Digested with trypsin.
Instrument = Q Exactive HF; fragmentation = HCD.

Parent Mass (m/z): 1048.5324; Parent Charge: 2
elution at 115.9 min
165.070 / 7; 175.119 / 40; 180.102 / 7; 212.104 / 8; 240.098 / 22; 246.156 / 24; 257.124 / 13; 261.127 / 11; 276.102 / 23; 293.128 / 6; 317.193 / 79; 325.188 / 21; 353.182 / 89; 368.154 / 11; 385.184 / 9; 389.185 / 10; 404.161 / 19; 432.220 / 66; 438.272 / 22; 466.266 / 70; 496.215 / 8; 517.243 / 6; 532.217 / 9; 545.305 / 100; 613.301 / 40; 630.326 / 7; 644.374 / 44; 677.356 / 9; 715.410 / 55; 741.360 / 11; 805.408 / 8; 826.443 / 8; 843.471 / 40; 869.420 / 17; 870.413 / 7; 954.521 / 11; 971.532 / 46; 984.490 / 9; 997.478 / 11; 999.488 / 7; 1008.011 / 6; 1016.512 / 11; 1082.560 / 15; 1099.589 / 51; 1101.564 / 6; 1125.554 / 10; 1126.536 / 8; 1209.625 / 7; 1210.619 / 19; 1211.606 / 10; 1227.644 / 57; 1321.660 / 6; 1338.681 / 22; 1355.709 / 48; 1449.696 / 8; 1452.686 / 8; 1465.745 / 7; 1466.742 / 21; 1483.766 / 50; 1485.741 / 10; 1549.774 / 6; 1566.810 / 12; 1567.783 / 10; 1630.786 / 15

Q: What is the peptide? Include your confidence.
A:
1. [Gln->pyro-Glu]-QQLLM[Oxidation]QQQQQQAVLDAAR (prob. 0.99)

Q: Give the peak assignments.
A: 545.305 y5+; 353.182 b3+; 317.193 y3+; 466.266 b4+; 432.220 y4+; 1227.644 y11+; 715.410 y7+; 1099.589 y10+; 1483.766 y13+; 1355.709 y12+; 971.532 y9+; 644.374 y6+; 175.119 y1+; 843.471 y8+; 613.301 b5+; 246.156 y2+; 276.102 M[Oxidation]Q internal; 240.098 b2+; 1338.681 y12-NH3+; 438.272 a4+; 325.188 a3+; 1466.742 y13-NH3+; 404.161 M[Oxidation]QQ internal; 1210.619 y11-NH3+; 869.420 b7+; 1082.560 y10-NH3+; 1630.786 y14+; 257.124 QQ internal; 261.127 LM[Oxidation] internal; 997.478 b8+; 741.360 b6+; 389.185 LM[Oxidation]Q internal; 385.184 QQQ internal; 532.217 M[Oxidation]QQQ internal; 826.443 y8-NH3+; 1452.686 b12+; 212.104 a2+; 1465.745 y13-H2O+; 1209.625 y11-H2O+; 517.243 LM[Oxidation]QQ internal

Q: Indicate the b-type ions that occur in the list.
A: b2, b3, b4, b5, b6, b7, b8 and b12.

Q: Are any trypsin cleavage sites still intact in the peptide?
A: It has none.